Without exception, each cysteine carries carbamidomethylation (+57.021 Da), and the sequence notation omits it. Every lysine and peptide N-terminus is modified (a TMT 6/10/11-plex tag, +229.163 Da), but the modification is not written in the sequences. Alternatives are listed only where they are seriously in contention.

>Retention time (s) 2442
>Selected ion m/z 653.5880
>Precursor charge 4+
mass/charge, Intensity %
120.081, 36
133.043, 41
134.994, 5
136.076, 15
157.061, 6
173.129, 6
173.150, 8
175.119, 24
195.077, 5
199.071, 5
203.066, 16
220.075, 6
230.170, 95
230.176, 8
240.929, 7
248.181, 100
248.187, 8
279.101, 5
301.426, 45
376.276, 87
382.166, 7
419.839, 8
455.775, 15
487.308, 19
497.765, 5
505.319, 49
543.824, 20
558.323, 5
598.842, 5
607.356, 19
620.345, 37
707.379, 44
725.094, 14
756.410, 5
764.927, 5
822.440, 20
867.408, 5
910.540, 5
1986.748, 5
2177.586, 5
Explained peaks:
230.170 → whole tag
376.276 → y1
505.319 → y2
707.379 → y4
133.043 → C(cam) immonium
620.345 → y3
822.440 → b12(2+)
487.308 → y2-H2O
607.356 → b8(2+)
598.842 → b8-NH3(2+)
756.410 → b11-NH3(2+)
867.408 → y5
764.927 → b11(2+)
Suggested sequence: RREAVCIVLSDDTCSDEK
Confidence: fairly high
Formula: C101[13C]8H185N29[15N]2O38S2; Theoretical neutral mass: 2610.3147 Da; Mass error: +3.1 ppm; Cleavages seen: 8 of 17; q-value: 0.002; Protein match: Transitional endoplasmic reticulum ATPase (Vcp, Q01853); Order taken from the database: R1-V8, L9-D11

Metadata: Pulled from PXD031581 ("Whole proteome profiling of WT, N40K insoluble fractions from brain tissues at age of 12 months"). The origin of the sample is Mus musculus. Sample conditions: run type: fraction series; material: hippocampus; time: 12 months of age; extract: RIPA-insoluble fraction (8 M urea, 2% SDS); tmt mix: wild type and N40K transgenic; fraction: 34. The protease here was trypsin. Fragment spectra were generated by HCD and measured on Q Exactive HF.